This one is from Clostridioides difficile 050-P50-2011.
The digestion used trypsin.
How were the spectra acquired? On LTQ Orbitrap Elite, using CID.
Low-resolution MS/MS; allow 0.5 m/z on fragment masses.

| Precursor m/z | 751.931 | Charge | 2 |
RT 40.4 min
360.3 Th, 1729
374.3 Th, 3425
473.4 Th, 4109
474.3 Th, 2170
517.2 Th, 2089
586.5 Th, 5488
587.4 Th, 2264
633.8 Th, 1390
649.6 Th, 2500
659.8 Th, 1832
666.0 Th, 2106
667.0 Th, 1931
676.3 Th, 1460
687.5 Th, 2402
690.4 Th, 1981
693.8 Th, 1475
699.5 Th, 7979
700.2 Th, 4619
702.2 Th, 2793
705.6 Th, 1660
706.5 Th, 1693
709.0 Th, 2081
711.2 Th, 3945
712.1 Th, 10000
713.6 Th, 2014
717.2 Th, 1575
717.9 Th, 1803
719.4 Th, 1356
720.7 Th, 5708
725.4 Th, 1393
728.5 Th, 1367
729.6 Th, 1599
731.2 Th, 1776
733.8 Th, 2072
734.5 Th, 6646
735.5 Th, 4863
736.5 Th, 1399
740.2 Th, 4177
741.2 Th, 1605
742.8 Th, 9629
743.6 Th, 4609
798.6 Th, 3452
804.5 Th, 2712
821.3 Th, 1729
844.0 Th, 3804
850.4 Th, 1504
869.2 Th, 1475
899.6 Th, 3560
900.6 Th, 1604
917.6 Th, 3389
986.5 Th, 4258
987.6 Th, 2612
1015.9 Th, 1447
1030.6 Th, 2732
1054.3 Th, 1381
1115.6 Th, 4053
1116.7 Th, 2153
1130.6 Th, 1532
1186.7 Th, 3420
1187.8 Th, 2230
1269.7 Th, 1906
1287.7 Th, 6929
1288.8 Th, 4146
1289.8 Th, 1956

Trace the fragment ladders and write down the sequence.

Precursor at m/z 751.931 and 2+, hence neutral mass 1501.847 Da.

From the C-terminus, the y series, with water plus one proton (19.018) as its origin:
y 374.3: +355.3 = a gap, left open
y 473.4: +99.1 = V
y 586.5: +113.1 = L/I
y 699.5: +113.0 = L/I
y 798.6: +99.1 = V
y 899.6: +101.0 = T
y 986.5: +86.9 = S
y 1115.6: +129.1 = E
y 1186.7: +71.1 = A
y 1287.7: +101.0 = T
The last y ion falls 215.2 short of MH+, which corresponds to perhaps K/Q + S, or N + T (order unknown)

b series | from N-terminus | start H+ (1.007):
b 517.2: +516.2 = a gap, left open
b 804.5: +287.3 = perhaps M + R, or T + W (order unknown)
b 917.6: +113.1 = L/I
b 1030.6: +113.0 = L/I

So far the sequence reads <215.2>TAESTVLLV<355.3>, with masses in place of the unread parts. L = Leu or Ile.

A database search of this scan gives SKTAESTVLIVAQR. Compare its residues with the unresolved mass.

215.2 = SK (calculated 215.127)
355.3 = AQR (calculated 355.197)
Peptide mass: 1501.846 Da (calculated).

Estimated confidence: 99%
Peak annotations: 360.3 a(4) | 374.3 y(3) | 473.4 y(4) | 517.2 b(5) | 586.5 y(5) | 587.4 y(5) iso1 | 699.5 y(6) | 742.8 prec-H2O²⁺ | 798.6 y(7) | 804.5 b(8) | 899.6 y(8) | 900.6 y(8) iso1 | 917.6 b(9) | 986.5 y(9) | 987.6 y(9) iso1 | 1030.6 b(10) | 1115.6 y(10) | 1116.7 y(10) iso1 | 1186.7 y(11) | 1187.8 y(11) iso1 | 1269.7 y(12)-H2O | 1287.7 y(12) | 1288.8 y(12) iso1